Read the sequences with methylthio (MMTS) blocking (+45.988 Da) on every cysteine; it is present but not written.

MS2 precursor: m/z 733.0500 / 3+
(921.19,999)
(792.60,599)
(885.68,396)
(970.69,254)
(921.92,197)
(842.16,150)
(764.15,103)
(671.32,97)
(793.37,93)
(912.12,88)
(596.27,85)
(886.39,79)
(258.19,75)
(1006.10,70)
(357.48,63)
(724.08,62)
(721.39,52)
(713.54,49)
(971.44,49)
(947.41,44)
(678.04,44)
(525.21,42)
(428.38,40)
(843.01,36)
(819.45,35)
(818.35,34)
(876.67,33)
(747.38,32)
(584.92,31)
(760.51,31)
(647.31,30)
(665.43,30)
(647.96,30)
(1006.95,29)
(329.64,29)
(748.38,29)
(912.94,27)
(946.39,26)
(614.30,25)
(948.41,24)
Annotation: y7 760.51, y13(2+) 678.04, y14(2+) 713.54, y15(2+) 764.15, y16(2+) 792.60, y17(2+) 842.16, y18(2+) 885.68, y19(2+) 921.19, y20(2+) 970.69, y21(2+) 1006.10, b3 258.19, b5 428.38, b7 614.30, b8 671.32, y19-H2O(2+) 912.12, b7-H2O 596.27
Top candidate: DAAVASVGTASVLSHAPATVVHH
Confidence: 99%
Not ruled out: -
Monoisotopic mass: 2196.1287 Da; Error: -0.3 ppm; Matched intensity: 73%; Bonds covered: 10 of 22; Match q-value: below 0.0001; From protein: Cuticle protein (BEMITA_LOCUS4199, A0A9P0A5W6); Location: 221-243; Order not shown by the fragments: D1-A2, S11-A16, P17-H23

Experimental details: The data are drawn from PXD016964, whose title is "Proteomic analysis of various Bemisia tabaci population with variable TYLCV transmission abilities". The sample was taken from Bemisia tabaci. The digest was prepared with trypsin. The mass spectrometer used for acquisition was LTQ Orbitrap Velos. Fragments were measured at unit resolution, so match them within 0.5 m/z.